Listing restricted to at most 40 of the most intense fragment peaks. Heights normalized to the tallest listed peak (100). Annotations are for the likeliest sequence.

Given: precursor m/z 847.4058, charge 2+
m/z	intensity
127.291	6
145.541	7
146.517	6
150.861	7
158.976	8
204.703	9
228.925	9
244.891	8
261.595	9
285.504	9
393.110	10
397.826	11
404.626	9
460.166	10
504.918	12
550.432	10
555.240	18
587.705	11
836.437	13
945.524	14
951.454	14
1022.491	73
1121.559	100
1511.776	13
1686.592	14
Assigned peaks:
  951.454 y9+
  1022.491 y10+ +A
  1121.559 y11+ +V
  460.166 b4+
  555.240 b5-H2O+
Candidate sequences:
* ETDNIVADFGESAIGR [good]
Modifications: none
Formula: C71H112N20O28
Precursor mass error: +0.9 ppm
Backbone bonds with an ion: 4 of 15
Species: Arabidopsis thaliana
Observed mass: 1692.797 Da

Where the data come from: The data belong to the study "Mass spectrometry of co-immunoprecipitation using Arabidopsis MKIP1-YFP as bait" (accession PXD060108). Biological source: Arabidopsis thaliana. Conditions of this sample: strain: Col-0; extract: anti-YFP co-immunoprecipitate. Protein cleavage by trypsin. The experiment used Q Exactive as its mass spectrometer. Peaks come from MaxQuant's processed lists, in which most multiply charged fragments are given as 1+.